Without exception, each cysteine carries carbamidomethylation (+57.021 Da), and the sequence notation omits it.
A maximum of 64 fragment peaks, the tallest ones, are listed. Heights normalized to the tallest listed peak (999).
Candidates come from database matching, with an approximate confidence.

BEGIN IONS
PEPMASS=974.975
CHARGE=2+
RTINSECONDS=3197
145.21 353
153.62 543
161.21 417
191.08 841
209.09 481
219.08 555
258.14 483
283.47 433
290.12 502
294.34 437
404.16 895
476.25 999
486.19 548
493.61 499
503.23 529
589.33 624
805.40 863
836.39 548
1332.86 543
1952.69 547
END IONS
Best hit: SMANVQNSAQISEINSQK [90%]
Modified residues: none; Theoretical neutral mass: 1947.9320 Da; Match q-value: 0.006; Neutral mass: 1947.935 Da
Ions assigned:
* 191.08 = a2
* 219.08 = b2
* 258.14 = y2-NH3
* 290.12 = b3
* 404.16 = b4
* 476.25 = y4
* 486.19 = b5-NH3
* 503.23 = b5
* 589.33 = y5
* 805.40 = y7

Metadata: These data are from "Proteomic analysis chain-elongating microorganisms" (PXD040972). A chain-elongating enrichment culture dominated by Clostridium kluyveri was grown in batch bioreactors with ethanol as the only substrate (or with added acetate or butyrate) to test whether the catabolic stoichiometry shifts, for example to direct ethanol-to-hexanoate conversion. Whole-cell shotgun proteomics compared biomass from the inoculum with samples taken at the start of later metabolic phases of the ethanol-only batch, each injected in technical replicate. Recorded for this sample: organism: Clostridium kluyveri-dominated enrichment culture; material: cell pellet; medium: mineral medium. The protease here was trypsin. Which instrument and fragmentation? Q Exactive and HCD.